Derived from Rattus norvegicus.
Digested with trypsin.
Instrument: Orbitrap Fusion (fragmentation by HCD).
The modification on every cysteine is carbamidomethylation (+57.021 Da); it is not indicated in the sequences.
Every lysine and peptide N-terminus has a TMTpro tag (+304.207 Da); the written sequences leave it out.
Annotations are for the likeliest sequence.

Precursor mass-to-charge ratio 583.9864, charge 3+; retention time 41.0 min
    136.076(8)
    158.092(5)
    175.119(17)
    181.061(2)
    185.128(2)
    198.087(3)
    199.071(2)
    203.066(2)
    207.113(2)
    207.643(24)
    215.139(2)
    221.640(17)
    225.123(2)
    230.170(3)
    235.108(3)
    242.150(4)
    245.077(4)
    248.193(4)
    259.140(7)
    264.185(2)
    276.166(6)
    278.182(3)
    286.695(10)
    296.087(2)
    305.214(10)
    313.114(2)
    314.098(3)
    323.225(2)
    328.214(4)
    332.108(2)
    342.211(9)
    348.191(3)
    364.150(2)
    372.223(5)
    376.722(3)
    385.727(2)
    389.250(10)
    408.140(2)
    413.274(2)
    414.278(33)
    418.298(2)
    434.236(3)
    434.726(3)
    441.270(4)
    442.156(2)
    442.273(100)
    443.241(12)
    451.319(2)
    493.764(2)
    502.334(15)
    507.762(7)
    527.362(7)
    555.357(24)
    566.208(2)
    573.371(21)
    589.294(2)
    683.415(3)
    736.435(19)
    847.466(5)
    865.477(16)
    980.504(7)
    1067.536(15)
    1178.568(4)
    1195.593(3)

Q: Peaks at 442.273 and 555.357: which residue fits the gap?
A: Gap 113.084: leucine or isoleucine (L/I), residue mass 113.084.

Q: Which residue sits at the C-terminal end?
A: It is arginine (R).

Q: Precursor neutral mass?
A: Applying (m/z − 1.00728) × 3 yields 1748.937 Da.

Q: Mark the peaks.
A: 175.119 is y1; 276.166 is y2; 389.250 is y3; 502.334 is y4; 573.371 is y5; 736.435 is y6; 865.477 is y7; 980.504 is y8; 1067.536 is y9; 1195.593 is y10; 442.273 is b1; 221.640 is b1++; 555.357 is b2; 278.182 is b2++; 683.415 is b3; 342.211 is b3++; 385.727 is b4++; 443.241 is b5++; 507.762 is b6++; 589.294 is b7++; 158.092 is y1-NH3; 259.140 is y2-NH3; 372.223 is y3-NH3; 847.466 is y7-H2O; 1178.568 is y10-NH3; 376.722 is b4-H2O++; 434.236 is b5-H2O++; 434.726 is b5-NH3++; 414.278 is a1; 527.362 is a2; 185.128 is AL internal; 203.066 is SD internal; 207.113 is YA-CO internal; 215.139 is LT internal; 235.108 is YA internal; 242.150 is LQ internal; 245.077 is DE internal; 314.098 is SDE-H2O internal; 332.108 is SDE internal; 348.191 is YAL internal; 364.150 is EYA internal; 408.140 is DEY internal; 136.076 is imm Y; 305.214 is cleaved tag

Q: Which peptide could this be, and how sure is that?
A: HLQSDEYALLTR
Match confidence: almost certain, 99%

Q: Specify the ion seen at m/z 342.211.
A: The ion at m/z 342.211 is b3++, corresponding to the first 3 residues (HLQ), charge 2+.